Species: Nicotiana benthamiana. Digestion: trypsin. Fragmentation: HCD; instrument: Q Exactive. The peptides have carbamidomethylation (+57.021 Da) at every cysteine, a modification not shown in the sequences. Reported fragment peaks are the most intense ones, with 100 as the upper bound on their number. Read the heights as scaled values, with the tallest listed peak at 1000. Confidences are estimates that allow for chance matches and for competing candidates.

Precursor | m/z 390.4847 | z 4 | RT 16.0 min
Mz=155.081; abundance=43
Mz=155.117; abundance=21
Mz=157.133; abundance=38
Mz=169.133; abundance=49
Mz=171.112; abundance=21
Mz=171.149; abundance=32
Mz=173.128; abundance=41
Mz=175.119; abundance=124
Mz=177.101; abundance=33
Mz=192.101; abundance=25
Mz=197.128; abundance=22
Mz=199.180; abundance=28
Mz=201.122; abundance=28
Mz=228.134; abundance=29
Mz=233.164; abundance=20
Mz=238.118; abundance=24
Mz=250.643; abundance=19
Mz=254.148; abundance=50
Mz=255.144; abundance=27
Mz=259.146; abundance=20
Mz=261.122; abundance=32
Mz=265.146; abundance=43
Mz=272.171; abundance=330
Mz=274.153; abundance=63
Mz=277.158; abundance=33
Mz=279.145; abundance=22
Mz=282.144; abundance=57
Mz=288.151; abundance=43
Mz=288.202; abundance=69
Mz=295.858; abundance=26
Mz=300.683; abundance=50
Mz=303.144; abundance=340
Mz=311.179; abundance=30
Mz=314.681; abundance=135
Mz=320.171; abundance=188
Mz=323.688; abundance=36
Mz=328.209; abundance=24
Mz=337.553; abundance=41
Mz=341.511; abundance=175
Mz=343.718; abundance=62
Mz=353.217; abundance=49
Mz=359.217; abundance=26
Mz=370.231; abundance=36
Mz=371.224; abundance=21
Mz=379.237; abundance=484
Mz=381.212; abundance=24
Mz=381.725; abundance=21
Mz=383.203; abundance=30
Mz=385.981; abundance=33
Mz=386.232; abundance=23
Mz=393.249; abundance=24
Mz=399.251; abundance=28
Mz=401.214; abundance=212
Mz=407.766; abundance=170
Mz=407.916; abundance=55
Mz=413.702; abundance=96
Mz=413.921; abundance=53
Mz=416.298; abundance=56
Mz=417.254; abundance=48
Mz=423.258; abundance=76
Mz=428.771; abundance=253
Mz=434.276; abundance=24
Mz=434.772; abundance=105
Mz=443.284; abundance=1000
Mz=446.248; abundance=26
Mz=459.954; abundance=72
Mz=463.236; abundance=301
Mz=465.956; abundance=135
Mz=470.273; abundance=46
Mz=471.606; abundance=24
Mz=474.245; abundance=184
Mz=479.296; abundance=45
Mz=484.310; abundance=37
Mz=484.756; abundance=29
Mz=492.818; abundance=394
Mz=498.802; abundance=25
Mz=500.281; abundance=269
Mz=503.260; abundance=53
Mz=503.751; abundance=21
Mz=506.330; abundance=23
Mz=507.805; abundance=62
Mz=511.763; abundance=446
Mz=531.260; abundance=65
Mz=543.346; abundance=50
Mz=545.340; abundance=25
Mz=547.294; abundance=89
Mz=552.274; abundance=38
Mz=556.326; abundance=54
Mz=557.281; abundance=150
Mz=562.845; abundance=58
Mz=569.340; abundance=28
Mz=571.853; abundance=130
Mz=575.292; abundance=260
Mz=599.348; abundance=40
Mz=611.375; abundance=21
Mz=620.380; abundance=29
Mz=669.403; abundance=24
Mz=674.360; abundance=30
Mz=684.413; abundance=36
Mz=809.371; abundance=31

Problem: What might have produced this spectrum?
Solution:
1. YRPGTVALREIRK (0.99)

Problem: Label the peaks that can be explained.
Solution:
416.298 → y3 +IRK
545.340 → y4 +E
407.766 → y6 2+ +LR
443.284 → y7 2+ +A
295.858 → y7 3+
492.818 → y8 2+ +V
543.346 → y9 2+ +T
571.853 → y10 2+ +G
620.380 → y11 2+ +P
413.921 → y11 3+
465.956 → y12 3+ +R
320.171 → b2 +YR
474.245 → b4 +PG
575.292 → b5 +T
288.151 → b5 2+
674.360 → b6 +V
471.606 → b12 3+
684.413 → y5-NH3
399.251 → y6-NH3 2+
434.276 → y7-H2O 2+
434.772 → y7-NH3 2+
484.310 → y8-NH3 2+
562.845 → y10-H2O 2+
611.375 → y11-H2O 2+
303.144 → b2-NH3
557.281 → b5-H2O
279.145 → b5-H2O 2+
446.248 → a4
547.294 → a5
385.981 → prec-H2O 4+
386.232 → prec-NH3 4+
155.081 → internal-PG
171.112 → internal-VA
173.128 → internal-TV-CO
201.122 → internal-TV
311.179 → internal-RPG
470.273 → internal-ALRE

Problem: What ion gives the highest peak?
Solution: m/z 443.284 = y7 2+; the last 7 residues (ALREIRK), charge 2+.